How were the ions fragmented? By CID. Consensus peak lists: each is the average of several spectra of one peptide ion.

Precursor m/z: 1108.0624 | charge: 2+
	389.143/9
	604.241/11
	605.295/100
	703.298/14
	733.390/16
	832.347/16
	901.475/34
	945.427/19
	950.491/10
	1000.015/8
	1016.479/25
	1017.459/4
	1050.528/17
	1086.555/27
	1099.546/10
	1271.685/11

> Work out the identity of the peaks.
  605.295 y5
  733.390 y6 +K
  901.475 y8 +PA
  1086.555 y10 +AN
  950.491 y17(2+)
  1000.015 y18(2+) +V
  1050.528 y19(2+) +T
  604.241 b5
  703.298 b6 +V
  832.347 b7 +E
  945.427 b8 +L
  1016.479 b9 +A
  1099.546 p-NH3(2+)
  389.143 internal-C(+57.02)VE

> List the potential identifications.
1. DTVQC(+57.02)VELAIANPAKPGEFR (99%)

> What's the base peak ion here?
Identity of m/z 605.295: y5 - the last 5 residues (PGEFR), charge 1+.

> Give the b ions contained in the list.
b5, b6, b7, b8 and b9.

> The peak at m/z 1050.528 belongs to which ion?
The ion y19(2+) gives the peak at m/z 1050.528; it corresponds to the last 19 residues (TVQCVELAIANPAKPGEFR), charge 2+.